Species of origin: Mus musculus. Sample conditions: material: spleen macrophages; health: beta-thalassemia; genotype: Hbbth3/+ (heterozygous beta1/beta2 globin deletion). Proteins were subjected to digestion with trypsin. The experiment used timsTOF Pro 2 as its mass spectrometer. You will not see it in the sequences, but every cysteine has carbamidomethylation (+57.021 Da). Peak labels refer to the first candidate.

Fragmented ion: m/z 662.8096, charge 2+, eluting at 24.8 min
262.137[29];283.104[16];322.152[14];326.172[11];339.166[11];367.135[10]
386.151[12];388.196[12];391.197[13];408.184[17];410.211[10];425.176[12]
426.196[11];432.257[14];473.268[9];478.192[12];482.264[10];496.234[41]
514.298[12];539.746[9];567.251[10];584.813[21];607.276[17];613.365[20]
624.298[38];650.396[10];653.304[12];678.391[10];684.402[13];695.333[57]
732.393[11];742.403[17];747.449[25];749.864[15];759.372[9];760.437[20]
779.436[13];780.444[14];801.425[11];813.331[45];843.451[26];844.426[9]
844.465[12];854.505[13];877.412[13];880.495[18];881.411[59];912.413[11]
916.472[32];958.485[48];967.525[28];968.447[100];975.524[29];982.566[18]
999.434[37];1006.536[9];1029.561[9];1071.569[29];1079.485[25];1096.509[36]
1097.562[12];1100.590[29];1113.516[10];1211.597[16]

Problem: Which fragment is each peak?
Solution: 262.14 y2 +DK, 496.23 y4 +SF, 624.30 y5 +Q, 695.33 y6 +A, 881.41 y7 +W, 968.45 y8 +S, 1096.51 y9 +Q, 391.20 y3-H2O, 607.28 y5-NH3, 1079.49 y9-NH3, 539.75 y9-H2O²⁺, 339.17 b3-H2O, 426.20 b4-H2O, 478.19 int QSFD

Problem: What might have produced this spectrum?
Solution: EVQSWAQSFDK - 99%

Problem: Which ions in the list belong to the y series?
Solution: y2, y4, y5, y6, y7, y8 and y9.